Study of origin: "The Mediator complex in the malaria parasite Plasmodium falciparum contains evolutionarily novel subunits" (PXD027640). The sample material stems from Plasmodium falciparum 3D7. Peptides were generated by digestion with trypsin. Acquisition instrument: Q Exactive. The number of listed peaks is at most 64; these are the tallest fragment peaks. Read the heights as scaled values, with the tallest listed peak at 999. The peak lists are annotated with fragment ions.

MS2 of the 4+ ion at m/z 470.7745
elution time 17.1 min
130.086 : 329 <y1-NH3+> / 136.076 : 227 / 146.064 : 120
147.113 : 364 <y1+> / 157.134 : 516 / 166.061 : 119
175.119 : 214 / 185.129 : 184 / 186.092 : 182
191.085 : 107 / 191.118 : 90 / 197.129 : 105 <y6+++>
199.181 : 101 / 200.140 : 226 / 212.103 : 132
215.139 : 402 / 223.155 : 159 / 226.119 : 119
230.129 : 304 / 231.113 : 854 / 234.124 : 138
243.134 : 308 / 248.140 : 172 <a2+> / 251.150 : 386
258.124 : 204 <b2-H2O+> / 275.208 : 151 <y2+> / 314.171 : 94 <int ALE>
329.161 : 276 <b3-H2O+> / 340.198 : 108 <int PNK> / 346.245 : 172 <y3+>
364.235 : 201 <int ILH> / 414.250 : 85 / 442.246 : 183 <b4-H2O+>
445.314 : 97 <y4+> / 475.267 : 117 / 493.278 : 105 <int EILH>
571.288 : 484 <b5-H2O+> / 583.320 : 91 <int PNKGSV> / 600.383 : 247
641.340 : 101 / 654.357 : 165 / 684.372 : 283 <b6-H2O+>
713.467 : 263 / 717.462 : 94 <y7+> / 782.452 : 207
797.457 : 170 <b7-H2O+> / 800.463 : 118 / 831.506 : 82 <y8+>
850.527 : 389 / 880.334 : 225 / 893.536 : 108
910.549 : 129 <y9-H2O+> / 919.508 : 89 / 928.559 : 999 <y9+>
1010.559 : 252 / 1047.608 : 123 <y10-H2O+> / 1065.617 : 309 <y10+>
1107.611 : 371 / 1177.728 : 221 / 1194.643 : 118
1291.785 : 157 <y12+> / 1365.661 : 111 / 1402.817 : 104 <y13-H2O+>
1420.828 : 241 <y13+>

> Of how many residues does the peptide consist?
17 residues.

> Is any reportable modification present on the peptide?
The answer is no.

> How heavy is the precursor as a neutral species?
With 1.00728 as the proton mass, (m/z − 1.00728) × 4 = 1879.069 Da.

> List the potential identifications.
1) QFALEILHPNKGSVAKK (99%)